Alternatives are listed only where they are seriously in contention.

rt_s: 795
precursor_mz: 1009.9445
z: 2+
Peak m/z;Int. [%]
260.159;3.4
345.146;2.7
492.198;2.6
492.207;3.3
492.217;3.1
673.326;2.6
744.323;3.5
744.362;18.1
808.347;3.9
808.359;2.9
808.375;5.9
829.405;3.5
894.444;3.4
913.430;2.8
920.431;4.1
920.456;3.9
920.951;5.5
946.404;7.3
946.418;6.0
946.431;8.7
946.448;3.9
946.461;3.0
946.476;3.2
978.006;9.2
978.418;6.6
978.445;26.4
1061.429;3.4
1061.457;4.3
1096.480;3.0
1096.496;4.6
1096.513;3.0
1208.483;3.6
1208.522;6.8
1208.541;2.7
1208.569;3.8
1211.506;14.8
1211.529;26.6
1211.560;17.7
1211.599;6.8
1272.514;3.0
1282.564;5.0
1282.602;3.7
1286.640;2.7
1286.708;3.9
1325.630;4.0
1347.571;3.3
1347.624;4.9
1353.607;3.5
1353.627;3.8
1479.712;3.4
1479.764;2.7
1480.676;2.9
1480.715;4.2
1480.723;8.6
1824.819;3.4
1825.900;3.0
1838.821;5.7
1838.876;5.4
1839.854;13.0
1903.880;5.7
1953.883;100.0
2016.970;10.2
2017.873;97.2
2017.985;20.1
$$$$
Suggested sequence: DTQFVRFDSDAASQRM[Oxidation]E
Match confidence: high
Other contenders: none close
Formula: C83H127N25O32S
Theoretical neutral mass: 2017.8800 Da
Precursor error: -2.7 ppm
Share of listed intensity explained: 17%
Protein match: HLA class I histocompatibility antigen, A alpha chain (HLA-A, P04439)
Taxon: Homo sapiens
Order taken from the database: D1-F4, V5-R6, D8-S9, S13-E17
Marked peaks:
ion	m/z
b10	1211.529
y7-CH4SO	744.362
y16-CH4SO	1839.854
y11-CH4SO	1208.522
y9-CH4SO	946.418
b11	1282.564
b12	1353.607
b7	894.444
b4	492.207
b9	1096.513
y11	1272.514
y7	808.359
y6-CH4SO	673.326

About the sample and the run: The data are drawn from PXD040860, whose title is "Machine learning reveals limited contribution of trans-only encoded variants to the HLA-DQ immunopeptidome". Sample origin: Homo sapiens. Conditions of this sample: run type: fraction series; strain: IHW09090; material: HLA-homozygous B lymphoblastoid cells; medium: RPMI with 15% fetal bovine serum and sodium pyruvate; extract: HLA-DQ-bound peptides (SPVL3 antibody affinity eluate); fraction: RP-HPLC fraction 19. Prep note: protease digestion skipped. MS/MS acquired on TripleTOF 5600.